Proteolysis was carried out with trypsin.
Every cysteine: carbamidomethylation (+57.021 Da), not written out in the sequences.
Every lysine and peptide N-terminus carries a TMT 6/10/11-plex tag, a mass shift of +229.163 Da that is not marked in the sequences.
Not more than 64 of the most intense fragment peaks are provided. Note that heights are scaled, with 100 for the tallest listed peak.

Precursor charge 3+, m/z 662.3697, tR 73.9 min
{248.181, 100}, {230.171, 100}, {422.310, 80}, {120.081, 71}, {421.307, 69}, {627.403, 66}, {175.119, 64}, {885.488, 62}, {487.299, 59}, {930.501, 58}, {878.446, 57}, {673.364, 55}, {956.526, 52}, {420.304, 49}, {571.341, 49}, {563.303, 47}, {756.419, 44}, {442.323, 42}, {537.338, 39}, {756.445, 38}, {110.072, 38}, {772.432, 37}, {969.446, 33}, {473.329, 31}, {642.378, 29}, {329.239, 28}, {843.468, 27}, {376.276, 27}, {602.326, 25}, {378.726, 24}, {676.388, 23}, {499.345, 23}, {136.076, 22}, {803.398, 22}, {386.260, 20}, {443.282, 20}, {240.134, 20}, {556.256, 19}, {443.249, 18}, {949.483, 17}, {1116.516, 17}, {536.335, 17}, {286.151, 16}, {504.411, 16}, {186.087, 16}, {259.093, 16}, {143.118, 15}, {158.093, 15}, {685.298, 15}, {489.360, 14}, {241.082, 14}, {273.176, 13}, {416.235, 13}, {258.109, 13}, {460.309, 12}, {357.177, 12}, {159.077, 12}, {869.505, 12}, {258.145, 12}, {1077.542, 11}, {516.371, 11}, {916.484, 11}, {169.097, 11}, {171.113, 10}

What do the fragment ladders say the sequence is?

In neutral form, the 3+ precursor at m/z 662.3697 has a mass of 1984.087 Da.

y series, read from the C-terminus, starting from water plus a proton (19.018):
y1 175.119: +156.101 = R
y ion 487.299: +312.180 = a gap (residues unknown)
y ion 602.326: +115.027 = D
y ion 673.364: +71.038 = A
y ion 772.432: +99.068 = V
y ion 843.468: +71.036 = A
y ion 930.501: +87.033 = S
Subtract the last y ion from the whole peptide (MH+): 1054.59 = a gap (residues unknown)

b ions: N-terminus first, starting mass one proton (1.007):
b1 329.239: +328.232 = V with the terminal +229.16
b2 442.323: +113.084 = L/I
b3 499.345: +57.022 = G
b4 627.403: +128.058 = Q
b5 756.445: +129.042 = E
b6 885.488: +129.043 = E
b7 956.526: +71.038 = A

The complement of y 930.501 lies 99.07 from b 956.526: V

Sequence with mass gaps: VLGQEEAVSAVAD[312.180 Da]R. L stands for leucine or isoleucine, which have the same mass.

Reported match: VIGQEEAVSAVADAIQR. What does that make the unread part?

AIQ accounts for the 312.180 gap (calc. 312.180).
Its calculated mass is 1984.079 Da, and the precursor gives 1984.087.

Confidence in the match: near certain
Annotated peaks: tag ion 230.171, b4 627.403, y1 175.119, b6 885.488, y4 487.299, y9 930.501, y6 673.364, b7 956.526, b2 442.323, b5 756.445, y7 772.432, b1 329.239, y8 843.468, y5 602.326, b3 499.345, internal AVS-H2O 240.134, y2-NH3 286.151, y1-NH3 158.093, internal ADA 258.109, internal AVAD 357.177, internal AVS 258.145